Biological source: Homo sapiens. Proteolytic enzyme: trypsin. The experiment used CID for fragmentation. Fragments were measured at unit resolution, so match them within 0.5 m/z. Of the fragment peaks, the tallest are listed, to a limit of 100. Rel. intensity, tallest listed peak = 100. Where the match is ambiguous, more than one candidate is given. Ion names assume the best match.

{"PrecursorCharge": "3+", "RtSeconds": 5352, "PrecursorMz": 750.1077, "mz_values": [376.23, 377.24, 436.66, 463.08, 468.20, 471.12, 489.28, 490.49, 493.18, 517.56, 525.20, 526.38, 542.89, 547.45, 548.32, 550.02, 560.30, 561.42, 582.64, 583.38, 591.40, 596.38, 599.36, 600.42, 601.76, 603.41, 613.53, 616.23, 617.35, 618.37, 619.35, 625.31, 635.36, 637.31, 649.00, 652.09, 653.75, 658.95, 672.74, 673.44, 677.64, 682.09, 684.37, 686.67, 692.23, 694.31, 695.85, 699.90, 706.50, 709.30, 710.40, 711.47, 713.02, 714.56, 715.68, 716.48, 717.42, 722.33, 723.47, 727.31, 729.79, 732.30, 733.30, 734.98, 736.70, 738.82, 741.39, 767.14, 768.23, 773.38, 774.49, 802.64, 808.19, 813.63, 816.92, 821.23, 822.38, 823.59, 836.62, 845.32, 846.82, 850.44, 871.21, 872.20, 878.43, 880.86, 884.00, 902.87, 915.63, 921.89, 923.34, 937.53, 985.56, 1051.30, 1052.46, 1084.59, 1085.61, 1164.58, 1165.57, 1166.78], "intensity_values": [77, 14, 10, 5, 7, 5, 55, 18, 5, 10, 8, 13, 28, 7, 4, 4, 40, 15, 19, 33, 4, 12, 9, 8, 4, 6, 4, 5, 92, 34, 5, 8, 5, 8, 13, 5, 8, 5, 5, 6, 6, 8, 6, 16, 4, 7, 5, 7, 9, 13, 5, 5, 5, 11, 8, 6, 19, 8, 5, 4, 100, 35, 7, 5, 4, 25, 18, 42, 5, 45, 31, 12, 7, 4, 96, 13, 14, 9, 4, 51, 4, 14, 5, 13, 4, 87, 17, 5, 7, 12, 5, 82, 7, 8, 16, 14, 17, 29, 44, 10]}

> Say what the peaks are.
y(1) = 376.23; y(2) = 489.28; y(3) = 560.30; y(4) = 617.35; y(6) = 773.38; y(9) = 1084.59; y(9)++ = 542.89; b(4) = 694.31; b(5) = 822.38; b(6) = 923.34; b(7)++ = 526.38; b(8) = 1164.58; b(8)++ = 582.64; b(11)++ = 738.82; b(12)++ = 767.14; b(13)++ = 816.92; b(14)++ = 845.32; b(15)++ = 880.86; b(16)++ = 937.53; y(10)++ or y(4)-H2O = 599.36; y(1) iso1 = 377.24; y(3) iso1 = 561.42; y(4) iso1 = 618.37

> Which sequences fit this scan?
[TMT6plex]-MSVFQTQLPTLGVGALK[TMT6plex] (confidence 99%)

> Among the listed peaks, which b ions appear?
b4, b5, b6, b7, b8, b11, b12, b13, b14, b15 and b16.

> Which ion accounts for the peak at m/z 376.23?
For m/z 376.23, the assignment is y(1): the last residue (K), charge 1+.

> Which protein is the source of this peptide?
Protein transport protein Sec24A (SEC24A, O95486), residues 634 to 650.

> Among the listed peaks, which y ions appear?
y1, y2, y3, y4, y6 and y9.